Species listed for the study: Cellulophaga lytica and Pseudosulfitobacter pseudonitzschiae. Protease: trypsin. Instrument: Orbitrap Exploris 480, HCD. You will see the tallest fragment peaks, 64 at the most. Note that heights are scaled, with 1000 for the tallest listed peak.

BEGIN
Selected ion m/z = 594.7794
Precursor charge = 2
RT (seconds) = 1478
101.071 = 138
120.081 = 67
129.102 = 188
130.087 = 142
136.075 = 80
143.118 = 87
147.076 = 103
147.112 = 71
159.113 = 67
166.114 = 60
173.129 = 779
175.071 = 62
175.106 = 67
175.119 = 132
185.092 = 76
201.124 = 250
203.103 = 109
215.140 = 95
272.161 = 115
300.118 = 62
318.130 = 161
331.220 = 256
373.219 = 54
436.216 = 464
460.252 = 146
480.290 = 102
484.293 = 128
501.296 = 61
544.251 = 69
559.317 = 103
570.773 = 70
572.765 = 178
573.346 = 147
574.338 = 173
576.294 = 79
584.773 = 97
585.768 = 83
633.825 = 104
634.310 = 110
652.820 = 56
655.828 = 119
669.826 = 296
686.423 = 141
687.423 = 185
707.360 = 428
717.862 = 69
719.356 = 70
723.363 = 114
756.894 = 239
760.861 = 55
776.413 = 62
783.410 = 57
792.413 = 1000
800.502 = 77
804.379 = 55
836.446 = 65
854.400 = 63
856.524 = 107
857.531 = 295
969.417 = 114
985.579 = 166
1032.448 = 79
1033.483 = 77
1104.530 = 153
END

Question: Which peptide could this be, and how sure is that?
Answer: TTDMFFDRR
Reliability: almost certain

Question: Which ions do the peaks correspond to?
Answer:
  436.216 y(6)++
  331.220 y(2)
  318.130 b(3)
  175.119 y(1)
  969.417 y(7)-NH3
  723.363 y(5)-NH3
  203.103 b(2)
  585.768 prec-H2O++
  576.294 y(4)-NH3
  185.092 b(2)-H2O
  544.251 y(8)++
  120.081 imm(F)
  175.106 a(2)
  854.400 y(6)-NH3
  300.118 b(3)-H2O

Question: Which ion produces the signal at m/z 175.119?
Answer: You are looking at y(1) at m/z 175.119, which corresponds to the last residue (R), charge 1+.

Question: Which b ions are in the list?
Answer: b2 and b3.

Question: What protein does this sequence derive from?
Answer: TonB-dependent receptor plug (Celly_0667, F0RBA0, Cellulophaga lytica), residues 761 to 769.

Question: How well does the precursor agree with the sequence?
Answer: Referenced to the computed m/z of 594.7769, the error is +4.1 ppm.